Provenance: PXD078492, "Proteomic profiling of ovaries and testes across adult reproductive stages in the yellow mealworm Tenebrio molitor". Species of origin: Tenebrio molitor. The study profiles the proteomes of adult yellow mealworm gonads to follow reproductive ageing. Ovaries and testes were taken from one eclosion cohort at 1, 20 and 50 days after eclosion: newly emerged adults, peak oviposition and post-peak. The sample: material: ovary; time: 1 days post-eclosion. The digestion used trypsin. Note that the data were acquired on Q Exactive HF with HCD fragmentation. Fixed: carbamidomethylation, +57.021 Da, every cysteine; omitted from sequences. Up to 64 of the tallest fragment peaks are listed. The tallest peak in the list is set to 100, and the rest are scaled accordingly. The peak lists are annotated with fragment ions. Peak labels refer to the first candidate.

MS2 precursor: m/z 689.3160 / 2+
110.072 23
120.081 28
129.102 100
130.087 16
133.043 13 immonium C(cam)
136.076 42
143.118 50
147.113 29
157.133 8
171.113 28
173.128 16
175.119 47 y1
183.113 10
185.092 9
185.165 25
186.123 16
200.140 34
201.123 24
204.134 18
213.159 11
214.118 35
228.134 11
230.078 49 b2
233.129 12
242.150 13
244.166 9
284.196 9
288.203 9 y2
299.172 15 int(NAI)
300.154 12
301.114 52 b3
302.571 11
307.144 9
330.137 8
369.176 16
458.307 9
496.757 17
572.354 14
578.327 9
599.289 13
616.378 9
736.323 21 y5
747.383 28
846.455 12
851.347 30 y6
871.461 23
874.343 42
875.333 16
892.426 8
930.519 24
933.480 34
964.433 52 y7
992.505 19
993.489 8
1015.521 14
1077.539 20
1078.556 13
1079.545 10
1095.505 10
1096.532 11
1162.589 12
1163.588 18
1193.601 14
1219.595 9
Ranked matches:
1) DNAILDCQCLR	99%
Modified residues: only the fixed ones
Chemical formula: C54H92N18O20S2
Theoretical neutral mass: 1376.6177 Da
Explained intensity: 22%
From protein: Apolipophorin (GEV33_002527, A0A8J6HTA6)
Location: 2455-2465
Order not shown by the fragments: D1-N2, C7-C9